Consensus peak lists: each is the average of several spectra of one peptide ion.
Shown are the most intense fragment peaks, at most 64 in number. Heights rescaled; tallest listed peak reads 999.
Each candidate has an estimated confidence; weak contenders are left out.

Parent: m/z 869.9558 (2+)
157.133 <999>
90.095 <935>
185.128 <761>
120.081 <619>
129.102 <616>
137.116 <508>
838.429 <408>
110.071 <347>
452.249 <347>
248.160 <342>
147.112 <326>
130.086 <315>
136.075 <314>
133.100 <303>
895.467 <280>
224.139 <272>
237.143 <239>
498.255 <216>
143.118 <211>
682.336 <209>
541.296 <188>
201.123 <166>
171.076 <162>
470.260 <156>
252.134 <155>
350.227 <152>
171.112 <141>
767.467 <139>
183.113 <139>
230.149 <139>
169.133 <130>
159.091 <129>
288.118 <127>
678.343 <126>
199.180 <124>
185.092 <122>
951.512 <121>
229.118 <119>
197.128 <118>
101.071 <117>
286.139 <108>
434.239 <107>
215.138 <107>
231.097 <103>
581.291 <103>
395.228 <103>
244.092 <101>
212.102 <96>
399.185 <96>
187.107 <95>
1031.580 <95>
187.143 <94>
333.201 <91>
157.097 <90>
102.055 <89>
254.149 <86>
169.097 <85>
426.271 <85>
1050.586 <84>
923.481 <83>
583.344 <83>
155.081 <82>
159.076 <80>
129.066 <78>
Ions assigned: 102.055: Imm-E | 120.081: Imm-F | 129.102: y1-H2O | 130.086: y1-NH3 | 147.112: y1 | 157.133: a2 | 185.128: b2 | 230.149: y2-H2O | 248.160: y2 | 288.118: internal TEG | 395.228: y3 | 434.239: y4-H2O | 452.249: y4 | 581.291: y5 | 682.336: y6 | 838.429: y8 | 951.512: y9 | 1050.586: y10
Suggested sequence: ALLNS[Carbamyl]M[Oxidation]VIGVTEGFTK
Confidence: 99%
Competing matches: none
Modified residues: carbamylation on S5 and oxidation on M6
Elemental formula: C76H127N19O25S
Calculated mass: 1737.8971 Da
Intensity explained: 43%
Backbone bonds with an ion: 10 of 15
Protein: Large ribosomal subunit protein uL6 (rplF, P0AG55)
Position in protein: 70-85

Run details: Source organism: Escherichia coli. Ion dissociation was performed by HCD.